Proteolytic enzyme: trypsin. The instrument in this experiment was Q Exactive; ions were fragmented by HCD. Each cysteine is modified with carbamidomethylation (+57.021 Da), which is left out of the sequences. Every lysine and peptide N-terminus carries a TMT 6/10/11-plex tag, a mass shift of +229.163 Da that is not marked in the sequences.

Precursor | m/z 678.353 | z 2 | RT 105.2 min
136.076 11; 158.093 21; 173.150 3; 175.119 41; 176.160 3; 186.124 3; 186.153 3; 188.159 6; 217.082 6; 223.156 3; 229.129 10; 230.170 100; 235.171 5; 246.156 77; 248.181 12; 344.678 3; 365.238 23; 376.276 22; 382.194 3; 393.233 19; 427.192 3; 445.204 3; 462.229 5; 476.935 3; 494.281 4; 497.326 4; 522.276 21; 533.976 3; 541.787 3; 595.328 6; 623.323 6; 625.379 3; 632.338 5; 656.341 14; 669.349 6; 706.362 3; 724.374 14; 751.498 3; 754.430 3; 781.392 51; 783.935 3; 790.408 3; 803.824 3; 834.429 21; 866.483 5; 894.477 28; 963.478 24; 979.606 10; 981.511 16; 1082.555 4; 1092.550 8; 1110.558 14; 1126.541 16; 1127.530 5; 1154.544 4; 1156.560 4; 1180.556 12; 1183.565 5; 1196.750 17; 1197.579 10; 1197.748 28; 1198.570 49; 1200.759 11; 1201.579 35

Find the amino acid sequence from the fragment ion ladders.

Precursor neutral mass is 1354.691 Da (m/z 678.353, charge state 2+).

The y series is read from the C-terminus and starts from water plus a proton (19.018):
y1 175.119: +156.101 = R
y2 246.156: +71.037 = A
y4 462.229: +216.073 = possibly D + T, or E + S
y6 632.338: +170.109 = possibly A + V, or G + L/I
y8 834.429: +202.091 = possibly A + M, or T + T
y9 963.478: +129.049 = E
Difference between MH+ and the last y ion: 392.22 = Y with the terminal +229.16

b ladder as read from the N-terminus, with a proton (1.007) as the base:
b1 393.233: +392.226 = Y with the terminal +229.16
b2 522.276: +129.043 = E
b3 623.323: +101.047 = T
b4 724.374: +101.051 = T
b5 781.392: +57.018 = G
b6 894.477: +113.085 = L/I
b7 981.511: +87.034 = S
b8 1110.558: +129.047 = E
From: last b ion; to: whole peptide (MH+ - H2O); difference: 227.13 = possibly A + R, or L/I + N, or Q + V

The peptide comes out as YETTGLSEAR, calculated mass 1354.693 Da. Telling L from I takes more than these masses.

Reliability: confident, 99%
Fragment ions:
| m/z | ion |
|---|---|
| 175.119 | y(1) +R |
| 246.156 | y(2) +A |
| 462.229 | y(4) +SE |
| 632.338 | y(6) +GL |
| 834.429 | y(8) +TT |
| 963.478 | y(9) +E |
| 393.233 | b(1) +Y |
| 522.276 | b(2) +E |
| 623.323 | b(3) +T |
| 724.374 | b(4) +T |
| 781.392 | b(5) +G |
| 894.477 | b(6) +L |
| 981.511 | b(7) +S |
| 1110.558 | b(8) +E |
| 158.093 | y(1)-17 |
| 229.129 | y(2)-17 |
| 445.204 | y(4)-17 |
| 706.362 | b(4)-18 |
| 1092.550 | b(8)-18 |
| 365.238 | a(1) |
| 494.281 | a(2) |
| 595.328 | a(3) |
| 866.483 | a(6) |
| 1082.555 | a(8) |
| 669.349 | p-18^2 |
| 217.082 | internal-SE |
| 136.076 | Y immonium |
| 230.170 | whole tag |